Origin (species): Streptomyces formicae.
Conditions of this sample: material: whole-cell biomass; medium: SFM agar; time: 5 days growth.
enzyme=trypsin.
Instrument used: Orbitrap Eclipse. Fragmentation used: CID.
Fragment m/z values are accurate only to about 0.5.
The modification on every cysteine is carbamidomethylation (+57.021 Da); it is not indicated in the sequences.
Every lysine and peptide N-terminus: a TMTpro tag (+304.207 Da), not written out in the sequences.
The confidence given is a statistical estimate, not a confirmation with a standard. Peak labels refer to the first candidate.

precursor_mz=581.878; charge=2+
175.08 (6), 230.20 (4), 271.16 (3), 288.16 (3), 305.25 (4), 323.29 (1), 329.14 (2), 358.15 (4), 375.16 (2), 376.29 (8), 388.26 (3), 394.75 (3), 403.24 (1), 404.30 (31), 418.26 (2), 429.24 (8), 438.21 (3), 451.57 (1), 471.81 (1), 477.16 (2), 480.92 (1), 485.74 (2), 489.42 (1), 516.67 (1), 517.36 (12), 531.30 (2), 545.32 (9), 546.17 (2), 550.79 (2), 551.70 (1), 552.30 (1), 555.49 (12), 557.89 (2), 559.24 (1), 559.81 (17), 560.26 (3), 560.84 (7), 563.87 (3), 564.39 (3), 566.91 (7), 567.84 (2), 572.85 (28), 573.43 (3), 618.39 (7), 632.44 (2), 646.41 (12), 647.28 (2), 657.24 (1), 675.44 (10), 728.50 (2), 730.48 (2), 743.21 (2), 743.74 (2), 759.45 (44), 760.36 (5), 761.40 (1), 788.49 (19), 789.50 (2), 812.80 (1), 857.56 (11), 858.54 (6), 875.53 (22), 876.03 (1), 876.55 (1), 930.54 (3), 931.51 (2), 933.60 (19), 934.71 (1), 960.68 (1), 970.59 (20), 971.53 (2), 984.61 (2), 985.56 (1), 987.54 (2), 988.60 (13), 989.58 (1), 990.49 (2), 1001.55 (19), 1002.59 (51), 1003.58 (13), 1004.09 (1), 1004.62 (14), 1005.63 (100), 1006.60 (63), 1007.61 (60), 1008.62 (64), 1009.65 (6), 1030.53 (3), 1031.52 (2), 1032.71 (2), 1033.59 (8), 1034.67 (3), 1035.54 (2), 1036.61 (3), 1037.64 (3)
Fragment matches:
y1: 175.08
y2: 288.16
y3: 375.16
y5: 545.32
y6: 646.41
y7: 759.45
b1: 404.30
b2: 517.36
b3: 618.39
b4: 675.44
b5: 788.49
b6: 875.53
b7: 988.60
y2-NH3: 271.16
y3-NH3: 358.15
b6-H2O: 857.56
b7-H2O: 970.59
a1: 376.29
p-H2O^2: 572.85
y5 iso1: 546.17
y6 iso1: 647.28
y7 iso1: 760.36
b5 iso1: 789.50
b6-H2O iso1: 858.54
b7-H2O iso1: 971.53
b7 iso1: 989.58
Candidate peptides:
  VLTGLSIR [99%]
PTMs: only the fixed ones; Elemental formula: C46[13C]7H96N12[15N]2O14; Calculated monoisotopic mass: 1161.7406 Da; Share of listed intensity explained: 33%; Bonds covered: 7 of 7; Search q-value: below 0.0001; Order not fixed by the main ion series: none